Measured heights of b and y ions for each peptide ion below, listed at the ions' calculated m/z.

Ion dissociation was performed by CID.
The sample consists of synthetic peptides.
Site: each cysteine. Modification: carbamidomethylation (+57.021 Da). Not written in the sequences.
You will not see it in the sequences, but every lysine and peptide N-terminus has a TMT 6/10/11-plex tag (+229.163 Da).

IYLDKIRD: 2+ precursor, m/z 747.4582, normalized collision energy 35
- 343.254  20 b1
- 380.748  10 y4++
- 506.318  15 b2
- 546.347  5 b5++
- 576.335  10 y7++
- 602.889  10 b6++
- 619.402  10 b3
- 680.939  80 b7++
- 734.429  100 b4
- 760.488  85 y4
- 875.515  10 y5
- 988.599  15 y6
- 1151.662  40 y7
- 1204.771  5 b6

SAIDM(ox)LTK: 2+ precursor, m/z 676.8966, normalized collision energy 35
- 317.202  8 b1
- 376.276  17 y1
- 388.239  17 b2
- 477.323  17 y2
- 501.323  17 b3
- 590.407  8 y3
- 616.350  100 b4
- 737.443  42 y4
- 852.470  8 y5

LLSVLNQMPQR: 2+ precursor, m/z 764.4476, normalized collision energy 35
- 303.178  1 y2
- 343.254  51 b1
- 400.230  23 y3
- 456.338  37 b2
- 531.271  16 y4
- 543.370  42 b3
- 642.439  47 b4
- 659.329  11 y5
- 773.372  29 y6
- 869.566  26 b6
- 886.456  68 y7
- 985.525  37 y8
- 997.624  52 b7
- 1072.557  100 y9
- 1128.665  56 b8
- 1185.641  91 y10
- 1353.776  12 b10

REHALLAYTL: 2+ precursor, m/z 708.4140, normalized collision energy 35
- 233.150  3 y2
- 386.271  4 b1
- 396.213  2 y3
- 418.751  22 b5++
- 467.250  9 y4
- 475.293  49 b6++
- 510.811  54 b7++
- 515.314  5 b2
- 580.334  1 y5
- 592.343  100 b8++
- 642.867  69 b9++
- 652.373  45 b3
- 693.418  4 y6
- 723.410  4 b4
- 836.494  7 b5
- 901.514  4 y8
- 949.578  6 b6
- 1020.615  11 b7
- 1183.678  5 b8

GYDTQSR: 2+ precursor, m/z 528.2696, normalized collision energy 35
- 175.119  7 y1
- 287.192  2 b1
- 303.646  1 y5++
- 390.210  2 y3
- 450.255  6 b2
- 491.257  98 y4
- 565.282  100 b3
- 606.284  2 y5
- 666.330  7 b4
- 769.348  2 y6
- 794.388  14 b5
- 881.420  11 b6

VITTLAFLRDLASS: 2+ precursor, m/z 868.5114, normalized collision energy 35
- 329.239  15 b1
- 377.203  8 y4
- 442.323  13 b2
- 543.370  10 b3
- 597.330  1 y11++
- 622.900  16 b9++
- 644.418  12 b4
- 647.854  2 y12++
- 648.331  4 y6
- 680.414  41 b10++
- 704.396  2 y13++
- 736.956  18 b11++
- 757.502  17 b5
- 761.415  4 y7
- 772.474  30 b12++
- 815.990  100 b13++
- 828.539  22 b6
- 908.484  6 y8
- 975.608  10 b7
- 979.521  10 y9
- 1088.692  6 b8
- 1092.605  13 y10
- 1193.652  18 y11
- 1294.700  19 y12
- 1407.784  22 y13

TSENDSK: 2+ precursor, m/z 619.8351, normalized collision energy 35
- 331.218  8 b1
- 376.276  8 y1
- 418.250  5 b2
- 463.308  100 y2
- 547.292  15 b3
- 578.335  8 y3
- 661.335  6 b4
- 692.378  15 y4
- 776.362  93 b5
- 821.420  6 y5
- 863.394  5 b6
- 908.452  18 y6

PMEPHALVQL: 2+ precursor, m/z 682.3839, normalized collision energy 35
- 260.160  4 y2
- 340.708  2 y6++
- 359.229  5 y3
- 411.212  22 b5++
- 446.731  62 b6++
- 453.756  4 y8++
- 458.263  6 b2
- 472.313  3 y4
- 503.273  100 b7++
- 519.276  3 y9++
- 543.350  5 y5
- 552.807  71 b8++
- 587.306  33 b3
- 616.837  99 b9++
- 777.462  14 y7
- 821.418  12 b5
- 892.455  12 b6
- 906.504  2 y8
- 1005.539  17 b7
- 1104.607  22 b8